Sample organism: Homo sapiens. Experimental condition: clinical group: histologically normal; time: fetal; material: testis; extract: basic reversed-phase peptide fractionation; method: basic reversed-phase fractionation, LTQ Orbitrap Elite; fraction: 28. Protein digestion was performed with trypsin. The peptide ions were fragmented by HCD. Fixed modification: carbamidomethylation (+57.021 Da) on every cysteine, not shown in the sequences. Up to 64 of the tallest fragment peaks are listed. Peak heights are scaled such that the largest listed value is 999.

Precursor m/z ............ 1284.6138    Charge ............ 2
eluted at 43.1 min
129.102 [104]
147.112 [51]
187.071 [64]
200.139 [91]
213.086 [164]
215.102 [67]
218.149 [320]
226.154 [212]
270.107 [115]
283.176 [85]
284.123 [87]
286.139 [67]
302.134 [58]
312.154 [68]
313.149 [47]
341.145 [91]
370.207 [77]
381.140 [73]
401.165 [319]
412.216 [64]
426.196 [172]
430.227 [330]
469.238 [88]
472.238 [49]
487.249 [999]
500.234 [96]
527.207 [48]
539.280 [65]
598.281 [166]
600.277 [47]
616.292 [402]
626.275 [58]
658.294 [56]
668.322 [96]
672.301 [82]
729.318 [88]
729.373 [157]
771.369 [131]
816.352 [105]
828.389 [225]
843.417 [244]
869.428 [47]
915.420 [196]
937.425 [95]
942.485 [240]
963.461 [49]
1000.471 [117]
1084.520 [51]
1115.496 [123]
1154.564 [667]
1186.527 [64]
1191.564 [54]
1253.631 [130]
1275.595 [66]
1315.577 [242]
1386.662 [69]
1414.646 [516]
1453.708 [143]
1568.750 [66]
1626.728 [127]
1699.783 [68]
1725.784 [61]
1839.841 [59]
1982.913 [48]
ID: ADVDVSGPKMDAEVPDVNIEGPDAK
Confidence: 0.99
Mods: none
Molecular formula: C108H174N28O42S
Calculated mass: 2567.2061 Da
Backbone bonds with an ion: 18 of 24
From protein: Neuroblast differentiation-associated protein AHNAK (AHNAK, Q09666)
Residues: 1409-1433
Measured neutral mass: 2567.213 Da
Assigned peaks: 129.102 = y1-H2O; 147.112 = y1; 187.071 = b2; 200.139 = y2-H2O; 213.086 = internal PD; 215.102 = internal DV; 218.149 = y2; 226.154 = internal PK; 270.107 = internal GPD; 283.176 = internal GPK; 284.123 = internal EGP; 286.139 = b3; 302.134 = internal DVS; 312.154 = internal VPD; 341.145 = internal GPDA; 370.207 = internal SGPK; 401.165 = b4; 412.216 = y4-H2O; 426.196 = internal PDVN; 430.227 = y4; 469.238 = y5-H2O; 472.238 = a5; 487.249 = y5; 500.234 = b5; 539.280 = internal PDVNI; 598.281 = y6-H2O; 616.292 = y6; 626.275 = b7-H2O; 658.294 = b13 2+; 668.322 = internal PDVNIE; 672.301 = internal PKMDAE; 729.373 = y7; 843.417 = y8; 869.428 = b9; 942.485 = y9; 1000.471 = b10; 1084.520 = y21 2+; 1115.496 = b11; 1154.564 = y11; 1186.527 = b12; 1191.564 = y23 2+; 1253.631 = y12; 1275.595 = precursor-H2O 2+; 1315.577 = b13; 1414.646 = b14; 1453.708 = y14; 1568.750 = y15; 1626.728 = b16; 1699.783 = y16; 1725.784 = b17; 1839.841 = b18